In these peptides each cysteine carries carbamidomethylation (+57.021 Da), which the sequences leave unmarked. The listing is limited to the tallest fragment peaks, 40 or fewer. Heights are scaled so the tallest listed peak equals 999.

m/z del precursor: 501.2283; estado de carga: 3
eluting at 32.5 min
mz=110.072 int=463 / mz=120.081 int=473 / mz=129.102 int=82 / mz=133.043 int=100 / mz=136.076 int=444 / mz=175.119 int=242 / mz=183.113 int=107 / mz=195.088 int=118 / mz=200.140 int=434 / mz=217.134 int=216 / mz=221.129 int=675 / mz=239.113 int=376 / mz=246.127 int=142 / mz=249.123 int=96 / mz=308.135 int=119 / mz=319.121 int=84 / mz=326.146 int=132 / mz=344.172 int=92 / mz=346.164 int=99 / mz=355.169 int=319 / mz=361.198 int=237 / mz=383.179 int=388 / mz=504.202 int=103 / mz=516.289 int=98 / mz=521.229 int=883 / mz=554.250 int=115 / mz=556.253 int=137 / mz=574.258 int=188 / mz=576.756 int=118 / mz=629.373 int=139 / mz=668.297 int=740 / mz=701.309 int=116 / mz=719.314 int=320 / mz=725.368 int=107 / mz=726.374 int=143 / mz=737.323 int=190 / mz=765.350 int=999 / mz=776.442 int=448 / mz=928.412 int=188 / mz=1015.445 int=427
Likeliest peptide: TFTHSYPFCWR
How sure: 99%
Mods: only the fixed ones | Molecular formula: C71H92N18O17S | Theoretical neutral mass: 1500.6609 Da | Matched intensity: 75% | Source protein: Isoleucine--tRNA ligase, cytoplasmic (IARS1, P41252) | Residues: 392-402 | Observed mass: 1500.663 Da
Fragment matches:
110.072 → imm(H)
120.081 → imm(F)
133.043 → imm(C(cam))
136.076 → imm(Y)
175.119 → y1
221.129 → a2
239.113 → int. TH
249.123 → b2
308.135 → int. THS-18
326.146 → int. THS
344.172 → y2-17
361.198 → y2
383.179 → y5^2
504.202 → y3-17
521.229 → y3
556.253 → b5-18
574.258 → b5
576.756 → y8^2
668.297 → y4
719.314 → b6-18
737.323 → b6
765.350 → y5
928.412 → y6
1015.445 → y7

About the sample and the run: Sample origin: Homo sapiens. Conditions of this sample: run type: fraction series; strain: Hep3B; material: cells; health: hepatocellular carcinoma; method: Q Exactive, data-dependent LC-MS/MS; fraction: fraction 16. Fragmentation type: HCD.